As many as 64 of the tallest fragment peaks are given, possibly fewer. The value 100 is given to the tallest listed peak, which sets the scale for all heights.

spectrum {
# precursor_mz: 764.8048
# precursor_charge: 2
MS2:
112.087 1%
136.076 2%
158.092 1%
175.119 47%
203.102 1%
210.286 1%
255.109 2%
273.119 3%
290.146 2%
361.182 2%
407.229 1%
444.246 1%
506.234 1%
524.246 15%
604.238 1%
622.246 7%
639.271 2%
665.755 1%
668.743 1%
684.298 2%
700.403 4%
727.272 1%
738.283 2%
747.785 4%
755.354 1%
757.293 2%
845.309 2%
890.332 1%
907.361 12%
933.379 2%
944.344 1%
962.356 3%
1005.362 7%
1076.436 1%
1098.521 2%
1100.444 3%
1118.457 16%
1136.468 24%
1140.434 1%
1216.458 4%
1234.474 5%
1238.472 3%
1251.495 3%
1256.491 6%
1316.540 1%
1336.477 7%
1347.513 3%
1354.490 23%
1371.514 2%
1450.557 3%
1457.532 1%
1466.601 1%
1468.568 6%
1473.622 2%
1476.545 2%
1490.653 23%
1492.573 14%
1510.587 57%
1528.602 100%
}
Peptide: none found
Precursor neutral mass: 1527.595 Da

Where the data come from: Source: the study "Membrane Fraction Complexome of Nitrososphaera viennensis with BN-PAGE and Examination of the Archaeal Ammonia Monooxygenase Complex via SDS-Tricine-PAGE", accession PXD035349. Source organism: Nitrososphaera viennensis EN76. The sample: strain: EN76; material: membrane fraction; medium: freshwater medium with ammonium chloride and pyruvate; setting: continuous bioreactor culture; extract: n-dodecyl-beta-D-maltoside solubilised membrane proteins, gel bands. Digestion: trypsin. The instrument in this experiment was Q Exactive HF. Where isotope peaks gave a fragment's charge, it was converted to its singly charged m/z.